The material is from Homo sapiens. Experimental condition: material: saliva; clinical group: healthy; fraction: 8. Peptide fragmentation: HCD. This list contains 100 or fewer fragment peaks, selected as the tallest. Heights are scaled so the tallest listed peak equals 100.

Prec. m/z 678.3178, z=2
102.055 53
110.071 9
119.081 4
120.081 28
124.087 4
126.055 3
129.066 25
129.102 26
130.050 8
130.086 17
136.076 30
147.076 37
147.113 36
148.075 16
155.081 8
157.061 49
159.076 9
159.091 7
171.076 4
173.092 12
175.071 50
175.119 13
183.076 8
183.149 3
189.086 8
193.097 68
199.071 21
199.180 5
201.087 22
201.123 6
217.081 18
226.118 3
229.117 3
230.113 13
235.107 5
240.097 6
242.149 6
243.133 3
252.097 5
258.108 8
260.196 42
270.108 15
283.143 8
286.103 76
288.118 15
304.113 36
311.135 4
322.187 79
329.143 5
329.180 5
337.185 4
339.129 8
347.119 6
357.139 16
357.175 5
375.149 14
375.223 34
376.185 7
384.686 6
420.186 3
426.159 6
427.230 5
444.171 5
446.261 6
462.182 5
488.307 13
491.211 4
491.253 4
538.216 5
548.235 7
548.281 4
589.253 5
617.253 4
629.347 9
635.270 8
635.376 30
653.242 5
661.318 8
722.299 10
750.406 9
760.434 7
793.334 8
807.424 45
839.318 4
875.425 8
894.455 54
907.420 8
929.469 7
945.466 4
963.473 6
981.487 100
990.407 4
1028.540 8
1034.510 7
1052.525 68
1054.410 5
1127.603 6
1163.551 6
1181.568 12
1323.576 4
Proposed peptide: SSEASSGDFLDLK, 99%
Mods: none
Elemental formula: C57H90N14O24
Calculated mass: 1354.6252 Da
Mass error: -3.1 ppm
Protein match: Jupiter microtubule associated homolog 1 (JPT1, Q9UK76)
Species: Homo sapiens
Residues the ladder does not order: none
Matched peaks: 102.06 (imm(E)) | 120.08 (imm(F)) | 129.10 (y(1)-H2O) | 130.09 (y(1)-NH3) | 147.08 (a(2)) | 147.11 (y(1)) | 157.06 (b(2)-H2O) | 159.08 (internal AS) | 173.09 (internal EA-CO) | 175.07 (b(2)) | 183.08 (internal EA-H2O) | 189.09 (internal SE-CO) | 199.07 (internal SE-H2O) | 201.09 (internal EA) | 201.12 (internal LD-CO) | 217.08 (internal SE) | 229.12 (internal LD) | 260.20 (y(2)) | 270.11 (internal SEA-H2O) | 286.10 (b(3)-H2O) | 288.12 (internal SEA) | 304.11 (b(3)) | 347.12 (internal SSGD) | 357.14 (b(4)-H2O) | 375.15 (b(4)) | 375.22 (y(3)) | 376.19 (internal DFL) | 444.17 (b(5)-H2O) | 462.18 (b(5)) | 488.31 (y(4)) | 491.21 (internal DFLD) | 635.38 (y(5)) | 750.41 (y(6)) | 807.42 (y(7)) | 894.46 (y(8)) | 963.47 (y(9)-H2O) | 981.49 (y(9)) | 1034.51 (y(10)-H2O) | 1052.53 (y(10)) | 1163.55 (y(11)-H2O) | 1181.57 (y(11))